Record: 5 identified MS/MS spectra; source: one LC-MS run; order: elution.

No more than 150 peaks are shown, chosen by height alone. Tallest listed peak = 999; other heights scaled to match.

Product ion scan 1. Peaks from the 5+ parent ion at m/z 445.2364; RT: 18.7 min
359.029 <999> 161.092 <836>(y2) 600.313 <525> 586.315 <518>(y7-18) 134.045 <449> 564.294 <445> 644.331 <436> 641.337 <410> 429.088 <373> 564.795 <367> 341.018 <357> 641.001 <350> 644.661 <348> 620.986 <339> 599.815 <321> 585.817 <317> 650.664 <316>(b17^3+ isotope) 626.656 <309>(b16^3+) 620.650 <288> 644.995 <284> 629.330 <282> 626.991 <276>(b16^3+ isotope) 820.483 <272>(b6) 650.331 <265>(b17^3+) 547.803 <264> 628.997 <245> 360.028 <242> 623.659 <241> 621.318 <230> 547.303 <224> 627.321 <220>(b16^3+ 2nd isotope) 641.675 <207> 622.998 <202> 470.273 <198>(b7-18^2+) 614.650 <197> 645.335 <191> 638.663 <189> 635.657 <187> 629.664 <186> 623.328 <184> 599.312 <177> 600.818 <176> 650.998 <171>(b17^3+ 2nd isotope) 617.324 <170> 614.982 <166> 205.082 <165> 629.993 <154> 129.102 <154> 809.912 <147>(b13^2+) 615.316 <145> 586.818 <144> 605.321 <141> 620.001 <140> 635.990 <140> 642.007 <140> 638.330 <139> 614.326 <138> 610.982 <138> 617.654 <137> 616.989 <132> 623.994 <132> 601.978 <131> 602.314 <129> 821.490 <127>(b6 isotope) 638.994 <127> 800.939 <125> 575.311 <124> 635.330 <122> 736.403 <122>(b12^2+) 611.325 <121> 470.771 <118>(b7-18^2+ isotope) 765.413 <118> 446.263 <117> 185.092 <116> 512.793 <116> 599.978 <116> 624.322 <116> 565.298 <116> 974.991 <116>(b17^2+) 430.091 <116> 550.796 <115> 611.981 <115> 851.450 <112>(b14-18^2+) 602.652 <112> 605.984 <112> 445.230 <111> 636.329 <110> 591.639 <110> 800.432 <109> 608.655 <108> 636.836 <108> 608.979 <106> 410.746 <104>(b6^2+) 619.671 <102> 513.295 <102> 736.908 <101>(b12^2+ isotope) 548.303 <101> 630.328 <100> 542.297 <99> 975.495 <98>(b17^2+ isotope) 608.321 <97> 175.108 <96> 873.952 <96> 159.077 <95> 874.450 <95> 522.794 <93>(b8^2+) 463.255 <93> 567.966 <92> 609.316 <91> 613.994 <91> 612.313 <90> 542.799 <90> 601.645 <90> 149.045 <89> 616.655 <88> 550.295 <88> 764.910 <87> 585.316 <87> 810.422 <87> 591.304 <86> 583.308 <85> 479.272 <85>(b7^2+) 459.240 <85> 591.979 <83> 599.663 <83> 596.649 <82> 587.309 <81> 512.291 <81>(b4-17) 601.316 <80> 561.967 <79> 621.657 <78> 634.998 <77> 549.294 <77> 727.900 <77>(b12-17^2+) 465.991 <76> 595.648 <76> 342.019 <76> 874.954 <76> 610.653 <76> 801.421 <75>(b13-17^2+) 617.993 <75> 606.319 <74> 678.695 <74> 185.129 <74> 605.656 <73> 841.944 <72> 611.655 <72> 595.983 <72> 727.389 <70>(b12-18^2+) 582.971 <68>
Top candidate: RLKMYKHSNNKAM[Oxidation]TTGAIAA (0.90)
Calculated monoisotopic mass: 2221.1460 Da
Protein match: Proteasome subunit beta type-1 (PSMB1, P20618)
Position in protein: 99-118

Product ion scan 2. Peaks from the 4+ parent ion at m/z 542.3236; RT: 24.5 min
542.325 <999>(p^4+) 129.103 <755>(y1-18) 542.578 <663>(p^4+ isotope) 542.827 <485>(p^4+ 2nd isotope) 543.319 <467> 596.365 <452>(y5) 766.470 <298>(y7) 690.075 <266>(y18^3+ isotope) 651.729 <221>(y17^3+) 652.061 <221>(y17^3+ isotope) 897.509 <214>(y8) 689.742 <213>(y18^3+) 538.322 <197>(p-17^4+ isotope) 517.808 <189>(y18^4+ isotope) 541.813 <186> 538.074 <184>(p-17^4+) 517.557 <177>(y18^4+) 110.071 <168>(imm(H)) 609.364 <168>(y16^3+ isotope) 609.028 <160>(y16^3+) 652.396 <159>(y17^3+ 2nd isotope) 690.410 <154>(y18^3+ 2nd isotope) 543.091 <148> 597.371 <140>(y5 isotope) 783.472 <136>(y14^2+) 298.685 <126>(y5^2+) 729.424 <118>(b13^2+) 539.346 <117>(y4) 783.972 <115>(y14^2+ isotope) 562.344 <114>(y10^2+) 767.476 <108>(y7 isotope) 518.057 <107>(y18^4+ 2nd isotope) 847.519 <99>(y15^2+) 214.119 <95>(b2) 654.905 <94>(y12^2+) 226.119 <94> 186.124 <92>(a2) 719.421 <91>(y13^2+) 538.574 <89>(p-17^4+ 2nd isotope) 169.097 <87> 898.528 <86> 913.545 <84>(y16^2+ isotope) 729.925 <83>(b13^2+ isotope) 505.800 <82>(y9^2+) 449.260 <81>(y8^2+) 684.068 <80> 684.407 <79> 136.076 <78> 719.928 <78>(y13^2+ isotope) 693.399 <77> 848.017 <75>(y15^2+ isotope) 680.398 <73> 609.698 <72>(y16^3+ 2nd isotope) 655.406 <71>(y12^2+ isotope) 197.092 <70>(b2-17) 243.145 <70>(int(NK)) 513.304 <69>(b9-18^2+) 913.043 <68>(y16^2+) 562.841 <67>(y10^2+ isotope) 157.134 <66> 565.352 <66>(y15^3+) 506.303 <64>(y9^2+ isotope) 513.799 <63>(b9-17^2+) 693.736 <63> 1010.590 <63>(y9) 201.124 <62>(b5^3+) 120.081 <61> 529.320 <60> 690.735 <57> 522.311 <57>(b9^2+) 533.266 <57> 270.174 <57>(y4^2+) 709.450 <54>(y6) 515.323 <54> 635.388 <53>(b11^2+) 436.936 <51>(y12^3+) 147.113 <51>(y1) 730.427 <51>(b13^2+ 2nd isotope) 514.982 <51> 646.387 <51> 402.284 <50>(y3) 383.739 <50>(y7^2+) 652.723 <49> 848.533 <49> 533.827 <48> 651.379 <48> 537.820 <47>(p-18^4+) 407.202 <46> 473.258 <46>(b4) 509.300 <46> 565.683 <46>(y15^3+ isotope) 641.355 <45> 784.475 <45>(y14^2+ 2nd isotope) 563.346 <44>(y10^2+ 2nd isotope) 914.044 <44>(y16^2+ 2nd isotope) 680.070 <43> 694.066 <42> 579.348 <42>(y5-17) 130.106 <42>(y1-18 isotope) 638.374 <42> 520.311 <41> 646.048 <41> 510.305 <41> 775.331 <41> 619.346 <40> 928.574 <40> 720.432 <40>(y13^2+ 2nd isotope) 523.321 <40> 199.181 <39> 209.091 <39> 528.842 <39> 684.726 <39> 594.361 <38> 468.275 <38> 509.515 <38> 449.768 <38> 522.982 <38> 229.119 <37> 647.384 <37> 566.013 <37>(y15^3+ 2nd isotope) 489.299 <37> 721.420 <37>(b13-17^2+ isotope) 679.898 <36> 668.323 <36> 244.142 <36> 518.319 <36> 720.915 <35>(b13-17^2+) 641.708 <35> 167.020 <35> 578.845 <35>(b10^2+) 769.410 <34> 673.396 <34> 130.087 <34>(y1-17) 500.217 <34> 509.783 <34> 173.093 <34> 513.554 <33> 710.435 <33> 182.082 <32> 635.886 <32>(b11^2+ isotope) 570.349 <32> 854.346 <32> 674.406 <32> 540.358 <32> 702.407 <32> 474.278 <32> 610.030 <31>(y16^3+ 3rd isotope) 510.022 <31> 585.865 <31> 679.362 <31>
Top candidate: VNKMKKEGKLIMGIGHRVK (0.99)
Calculated monoisotopic mass: 2165.2653 Da
Protein match: ATP-citrate synthase (ACLY, P53396)
Position in protein: 960-978

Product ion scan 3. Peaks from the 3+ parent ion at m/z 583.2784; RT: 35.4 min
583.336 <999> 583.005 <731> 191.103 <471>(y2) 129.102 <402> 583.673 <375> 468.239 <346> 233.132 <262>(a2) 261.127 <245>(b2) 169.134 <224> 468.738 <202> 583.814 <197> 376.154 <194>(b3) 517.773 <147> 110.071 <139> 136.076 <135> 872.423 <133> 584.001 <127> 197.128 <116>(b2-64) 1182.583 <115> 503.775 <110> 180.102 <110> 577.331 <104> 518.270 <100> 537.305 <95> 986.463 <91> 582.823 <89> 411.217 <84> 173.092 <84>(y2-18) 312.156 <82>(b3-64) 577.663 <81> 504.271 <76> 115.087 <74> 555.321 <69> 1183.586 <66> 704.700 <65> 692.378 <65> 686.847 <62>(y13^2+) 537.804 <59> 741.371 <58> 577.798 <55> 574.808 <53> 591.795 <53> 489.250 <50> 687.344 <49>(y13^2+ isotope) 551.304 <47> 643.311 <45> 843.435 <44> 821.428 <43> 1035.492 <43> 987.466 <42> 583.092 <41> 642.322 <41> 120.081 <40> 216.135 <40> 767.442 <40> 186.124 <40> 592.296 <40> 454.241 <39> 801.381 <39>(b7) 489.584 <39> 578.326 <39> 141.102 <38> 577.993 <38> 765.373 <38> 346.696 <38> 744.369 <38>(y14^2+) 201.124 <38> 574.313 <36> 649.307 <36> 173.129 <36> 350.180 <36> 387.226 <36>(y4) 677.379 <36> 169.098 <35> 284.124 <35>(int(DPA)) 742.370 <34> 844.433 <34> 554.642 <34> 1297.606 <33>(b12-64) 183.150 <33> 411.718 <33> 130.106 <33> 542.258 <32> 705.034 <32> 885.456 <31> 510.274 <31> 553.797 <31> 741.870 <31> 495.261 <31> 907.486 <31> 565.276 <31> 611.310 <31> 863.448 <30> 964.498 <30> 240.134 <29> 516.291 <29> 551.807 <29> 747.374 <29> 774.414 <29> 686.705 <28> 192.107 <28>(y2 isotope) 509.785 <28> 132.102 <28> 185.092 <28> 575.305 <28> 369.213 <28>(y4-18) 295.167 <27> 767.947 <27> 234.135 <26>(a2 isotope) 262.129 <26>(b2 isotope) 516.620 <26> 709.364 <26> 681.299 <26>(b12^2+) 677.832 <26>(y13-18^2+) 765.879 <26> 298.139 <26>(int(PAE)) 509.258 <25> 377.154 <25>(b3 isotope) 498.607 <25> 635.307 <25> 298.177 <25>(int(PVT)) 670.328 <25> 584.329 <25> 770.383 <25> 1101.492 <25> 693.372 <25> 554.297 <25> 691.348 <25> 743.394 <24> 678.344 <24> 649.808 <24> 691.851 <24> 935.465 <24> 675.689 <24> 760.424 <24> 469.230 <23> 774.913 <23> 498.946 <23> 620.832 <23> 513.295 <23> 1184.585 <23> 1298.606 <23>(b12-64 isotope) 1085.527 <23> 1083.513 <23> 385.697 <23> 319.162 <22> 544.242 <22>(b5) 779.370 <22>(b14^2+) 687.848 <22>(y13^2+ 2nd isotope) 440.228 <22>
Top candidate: M[Oxidation]LDPAEKDEKGMPVTA (0.90)
Calculated monoisotopic mass: 1746.8168 Da
Protein match: Peroxiredoxin-6 (PRDX6, P30041)
Position in protein: 116-131

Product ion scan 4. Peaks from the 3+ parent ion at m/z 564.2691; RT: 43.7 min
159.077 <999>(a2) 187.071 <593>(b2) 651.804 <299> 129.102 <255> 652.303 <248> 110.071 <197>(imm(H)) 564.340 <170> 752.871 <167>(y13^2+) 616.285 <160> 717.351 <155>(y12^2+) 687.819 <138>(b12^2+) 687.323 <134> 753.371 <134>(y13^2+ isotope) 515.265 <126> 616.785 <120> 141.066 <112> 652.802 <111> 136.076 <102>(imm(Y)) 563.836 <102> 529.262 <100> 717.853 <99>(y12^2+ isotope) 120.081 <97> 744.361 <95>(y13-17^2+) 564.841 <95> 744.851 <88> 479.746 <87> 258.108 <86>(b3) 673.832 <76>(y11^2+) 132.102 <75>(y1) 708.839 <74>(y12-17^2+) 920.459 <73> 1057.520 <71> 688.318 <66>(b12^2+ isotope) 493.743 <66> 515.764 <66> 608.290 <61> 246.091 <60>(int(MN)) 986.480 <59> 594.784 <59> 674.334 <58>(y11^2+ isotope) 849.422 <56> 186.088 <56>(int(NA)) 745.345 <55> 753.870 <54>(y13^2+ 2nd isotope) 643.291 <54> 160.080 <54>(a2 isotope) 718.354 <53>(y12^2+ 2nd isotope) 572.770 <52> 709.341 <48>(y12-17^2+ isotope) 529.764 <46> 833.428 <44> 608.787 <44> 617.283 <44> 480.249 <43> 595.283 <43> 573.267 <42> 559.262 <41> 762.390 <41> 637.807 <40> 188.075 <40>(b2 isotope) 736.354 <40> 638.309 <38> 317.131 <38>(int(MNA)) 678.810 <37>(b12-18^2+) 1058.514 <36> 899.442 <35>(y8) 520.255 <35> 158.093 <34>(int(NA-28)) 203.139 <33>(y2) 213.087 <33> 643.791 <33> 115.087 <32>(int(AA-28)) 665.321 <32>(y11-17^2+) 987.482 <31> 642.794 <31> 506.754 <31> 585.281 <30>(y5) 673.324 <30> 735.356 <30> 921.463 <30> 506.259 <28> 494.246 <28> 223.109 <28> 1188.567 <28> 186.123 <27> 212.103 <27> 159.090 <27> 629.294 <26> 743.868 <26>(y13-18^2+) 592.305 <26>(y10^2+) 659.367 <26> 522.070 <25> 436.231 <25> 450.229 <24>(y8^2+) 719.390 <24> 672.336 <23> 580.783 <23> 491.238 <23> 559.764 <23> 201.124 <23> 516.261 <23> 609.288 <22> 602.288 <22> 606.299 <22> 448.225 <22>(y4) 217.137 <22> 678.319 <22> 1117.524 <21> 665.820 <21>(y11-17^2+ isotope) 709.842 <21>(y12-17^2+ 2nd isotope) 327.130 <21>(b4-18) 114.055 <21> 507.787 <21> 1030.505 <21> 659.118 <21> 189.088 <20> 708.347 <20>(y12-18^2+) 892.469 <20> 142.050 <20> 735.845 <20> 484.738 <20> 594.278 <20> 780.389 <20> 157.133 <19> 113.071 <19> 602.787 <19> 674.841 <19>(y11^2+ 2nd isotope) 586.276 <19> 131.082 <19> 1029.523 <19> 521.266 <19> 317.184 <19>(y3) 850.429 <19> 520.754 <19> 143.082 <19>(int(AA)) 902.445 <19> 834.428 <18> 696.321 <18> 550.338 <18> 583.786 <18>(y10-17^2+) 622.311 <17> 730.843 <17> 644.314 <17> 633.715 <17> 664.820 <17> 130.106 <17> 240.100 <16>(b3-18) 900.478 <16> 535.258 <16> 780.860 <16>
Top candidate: DAASYQRLNSHMNAL (0.99)
Calculated monoisotopic mass: 1689.7893 Da
Protein match: Glucose-6-phosphate 1-dehydrogenase (G6PD, P11413)
Position in protein: 114-128

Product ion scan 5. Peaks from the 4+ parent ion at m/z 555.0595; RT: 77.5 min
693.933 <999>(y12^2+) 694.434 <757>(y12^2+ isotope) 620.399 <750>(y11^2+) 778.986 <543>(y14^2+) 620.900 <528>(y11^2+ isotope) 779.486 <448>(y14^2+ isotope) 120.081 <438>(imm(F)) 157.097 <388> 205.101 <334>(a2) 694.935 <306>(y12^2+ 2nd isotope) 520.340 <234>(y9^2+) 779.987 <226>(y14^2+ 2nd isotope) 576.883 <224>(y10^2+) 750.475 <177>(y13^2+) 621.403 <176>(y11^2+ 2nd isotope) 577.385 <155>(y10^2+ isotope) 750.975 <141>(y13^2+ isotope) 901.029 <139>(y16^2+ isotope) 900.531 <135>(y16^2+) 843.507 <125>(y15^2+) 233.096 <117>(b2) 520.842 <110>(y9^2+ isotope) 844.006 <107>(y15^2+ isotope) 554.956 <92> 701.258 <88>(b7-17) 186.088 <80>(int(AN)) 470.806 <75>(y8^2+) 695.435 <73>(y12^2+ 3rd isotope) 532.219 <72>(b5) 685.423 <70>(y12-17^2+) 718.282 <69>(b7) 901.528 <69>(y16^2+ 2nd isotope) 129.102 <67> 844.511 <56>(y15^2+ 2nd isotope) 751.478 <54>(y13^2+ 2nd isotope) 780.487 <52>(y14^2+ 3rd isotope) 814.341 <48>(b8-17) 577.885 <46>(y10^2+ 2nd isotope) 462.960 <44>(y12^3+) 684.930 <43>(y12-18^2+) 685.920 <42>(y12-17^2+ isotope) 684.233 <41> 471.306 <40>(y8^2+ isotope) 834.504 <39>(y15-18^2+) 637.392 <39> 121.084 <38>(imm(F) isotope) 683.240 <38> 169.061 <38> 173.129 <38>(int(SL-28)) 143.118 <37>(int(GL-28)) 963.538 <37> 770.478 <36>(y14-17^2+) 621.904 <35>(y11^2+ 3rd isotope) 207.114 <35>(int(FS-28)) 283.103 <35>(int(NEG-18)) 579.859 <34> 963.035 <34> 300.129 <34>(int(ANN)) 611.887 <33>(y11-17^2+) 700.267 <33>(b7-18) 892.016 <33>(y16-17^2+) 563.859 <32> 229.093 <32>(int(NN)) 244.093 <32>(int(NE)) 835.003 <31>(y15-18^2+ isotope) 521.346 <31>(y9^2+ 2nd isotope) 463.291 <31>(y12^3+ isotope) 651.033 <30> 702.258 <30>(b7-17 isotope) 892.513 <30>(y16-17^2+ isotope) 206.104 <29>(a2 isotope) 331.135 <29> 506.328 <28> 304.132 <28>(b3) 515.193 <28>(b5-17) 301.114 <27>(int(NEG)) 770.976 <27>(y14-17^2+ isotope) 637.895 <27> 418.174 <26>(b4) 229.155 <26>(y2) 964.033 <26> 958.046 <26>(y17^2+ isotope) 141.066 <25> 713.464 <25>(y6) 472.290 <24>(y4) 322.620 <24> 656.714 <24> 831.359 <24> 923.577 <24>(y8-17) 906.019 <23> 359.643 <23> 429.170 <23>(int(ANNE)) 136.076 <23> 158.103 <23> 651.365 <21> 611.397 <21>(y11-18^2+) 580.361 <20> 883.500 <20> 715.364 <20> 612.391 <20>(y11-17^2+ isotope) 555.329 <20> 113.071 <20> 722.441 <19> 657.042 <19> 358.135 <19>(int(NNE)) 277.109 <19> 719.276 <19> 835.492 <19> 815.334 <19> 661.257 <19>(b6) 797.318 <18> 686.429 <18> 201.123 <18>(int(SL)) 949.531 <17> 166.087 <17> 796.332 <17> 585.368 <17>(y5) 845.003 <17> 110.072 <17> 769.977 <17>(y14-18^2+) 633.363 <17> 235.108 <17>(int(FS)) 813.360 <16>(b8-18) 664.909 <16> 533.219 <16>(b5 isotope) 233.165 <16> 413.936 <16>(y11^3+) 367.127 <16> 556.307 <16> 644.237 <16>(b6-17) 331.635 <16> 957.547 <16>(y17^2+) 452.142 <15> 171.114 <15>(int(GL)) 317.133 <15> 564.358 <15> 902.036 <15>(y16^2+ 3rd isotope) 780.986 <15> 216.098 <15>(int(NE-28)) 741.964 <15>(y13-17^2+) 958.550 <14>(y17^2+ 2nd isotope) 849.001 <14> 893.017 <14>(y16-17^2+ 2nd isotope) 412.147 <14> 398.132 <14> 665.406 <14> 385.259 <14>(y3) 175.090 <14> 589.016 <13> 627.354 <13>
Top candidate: TMANNEGLFSLVARKLSRPL (0.99)
Calculated monoisotopic mass: 2216.2100 Da
Protein match: Nicotinamide N-methyltransferase (NNMT, P40261)
Position in protein: 245-264

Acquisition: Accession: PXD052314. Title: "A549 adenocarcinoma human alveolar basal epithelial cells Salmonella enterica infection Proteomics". Species listed for the study: Escherichia coli and Homo sapiens. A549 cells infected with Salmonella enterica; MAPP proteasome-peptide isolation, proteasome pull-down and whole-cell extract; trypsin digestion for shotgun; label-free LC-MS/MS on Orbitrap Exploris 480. The sample: strain: A549; material: cells. Peptides analyzed as is, no protease digest. MS instrument: Orbitrap Exploris 480 | fragmentation: HCD.